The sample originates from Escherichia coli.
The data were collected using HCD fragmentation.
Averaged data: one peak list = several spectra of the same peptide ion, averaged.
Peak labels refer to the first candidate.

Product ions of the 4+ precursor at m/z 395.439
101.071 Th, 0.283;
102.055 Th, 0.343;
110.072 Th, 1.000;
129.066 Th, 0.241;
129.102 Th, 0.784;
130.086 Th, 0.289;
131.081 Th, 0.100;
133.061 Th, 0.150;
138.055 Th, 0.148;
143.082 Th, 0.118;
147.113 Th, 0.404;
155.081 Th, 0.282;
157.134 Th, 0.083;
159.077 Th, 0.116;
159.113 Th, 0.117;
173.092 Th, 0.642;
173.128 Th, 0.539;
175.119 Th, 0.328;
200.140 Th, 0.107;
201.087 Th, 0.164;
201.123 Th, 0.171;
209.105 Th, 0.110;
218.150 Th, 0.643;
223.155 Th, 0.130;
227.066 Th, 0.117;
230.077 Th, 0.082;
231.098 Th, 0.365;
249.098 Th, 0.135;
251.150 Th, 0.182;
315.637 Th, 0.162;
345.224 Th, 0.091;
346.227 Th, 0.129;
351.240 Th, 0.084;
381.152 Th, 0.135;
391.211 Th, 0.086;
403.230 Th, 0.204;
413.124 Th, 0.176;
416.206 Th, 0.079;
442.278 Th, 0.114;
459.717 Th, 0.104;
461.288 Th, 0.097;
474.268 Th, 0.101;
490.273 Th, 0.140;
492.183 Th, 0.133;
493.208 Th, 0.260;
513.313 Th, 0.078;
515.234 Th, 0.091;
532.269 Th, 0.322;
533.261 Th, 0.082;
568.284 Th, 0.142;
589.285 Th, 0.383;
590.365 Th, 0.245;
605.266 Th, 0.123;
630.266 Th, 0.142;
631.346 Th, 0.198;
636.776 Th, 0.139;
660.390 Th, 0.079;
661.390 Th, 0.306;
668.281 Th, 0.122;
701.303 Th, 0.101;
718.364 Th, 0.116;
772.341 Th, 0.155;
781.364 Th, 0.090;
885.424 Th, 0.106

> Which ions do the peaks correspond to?
101.071 (imm. Q), 102.055 (imm. E), 110.072 (imm. H), 129.102 (y1-H2O), 130.086 (y1-NH3), 147.113 (y1), 173.092 (a2), 200.140 (y2-H2O), 201.087 (b2), 201.123 (y2-NH3), 218.150 (y2), 315.637 (y5++), 381.152 (internal-DQH), 413.124 (internal-HC(+57.02)D), 493.208 (y4), 568.284 (y10++), 630.266 (y5), 701.303 (y6), 772.341 (y7), 885.424 (y8)

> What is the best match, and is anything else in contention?
AEDQHLLAAHC(+57.02)DAK [99%]